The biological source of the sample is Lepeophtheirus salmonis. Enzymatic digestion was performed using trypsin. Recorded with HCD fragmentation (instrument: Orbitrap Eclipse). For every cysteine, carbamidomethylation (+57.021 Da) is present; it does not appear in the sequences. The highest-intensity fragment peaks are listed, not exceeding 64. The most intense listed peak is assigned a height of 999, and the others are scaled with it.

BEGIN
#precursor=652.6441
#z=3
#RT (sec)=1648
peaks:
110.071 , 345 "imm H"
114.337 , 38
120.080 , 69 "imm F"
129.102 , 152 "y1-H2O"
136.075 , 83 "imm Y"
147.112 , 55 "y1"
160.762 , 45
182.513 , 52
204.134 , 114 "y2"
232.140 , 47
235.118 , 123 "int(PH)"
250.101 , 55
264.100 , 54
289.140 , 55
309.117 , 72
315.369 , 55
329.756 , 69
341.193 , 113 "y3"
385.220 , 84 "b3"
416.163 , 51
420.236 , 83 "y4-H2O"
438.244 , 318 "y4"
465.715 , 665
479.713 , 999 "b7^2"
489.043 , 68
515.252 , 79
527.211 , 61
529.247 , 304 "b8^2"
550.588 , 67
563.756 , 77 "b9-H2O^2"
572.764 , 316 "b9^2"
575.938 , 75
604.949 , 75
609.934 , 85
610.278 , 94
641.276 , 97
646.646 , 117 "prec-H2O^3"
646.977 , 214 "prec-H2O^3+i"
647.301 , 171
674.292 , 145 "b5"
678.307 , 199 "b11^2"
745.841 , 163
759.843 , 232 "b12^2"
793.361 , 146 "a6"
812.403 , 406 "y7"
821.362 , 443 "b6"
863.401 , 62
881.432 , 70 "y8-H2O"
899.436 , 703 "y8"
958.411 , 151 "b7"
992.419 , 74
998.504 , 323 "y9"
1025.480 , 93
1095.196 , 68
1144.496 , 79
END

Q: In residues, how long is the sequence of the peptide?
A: Peptide length = 16 residues.

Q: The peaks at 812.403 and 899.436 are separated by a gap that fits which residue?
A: Subtraction gives 87.033, which matches the residue mass of serine (S) (87.032).

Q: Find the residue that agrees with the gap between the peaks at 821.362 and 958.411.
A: The gap comes to 137.049. The residue that fits is histidine (H), residue mass 137.059.

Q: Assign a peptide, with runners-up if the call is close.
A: RLDECFHVSPNYPHGK
Match confidence: very high
Lower-ranked matches: n/a

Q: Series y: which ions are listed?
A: y1, y2, y3, y4, y7, y8 and y9.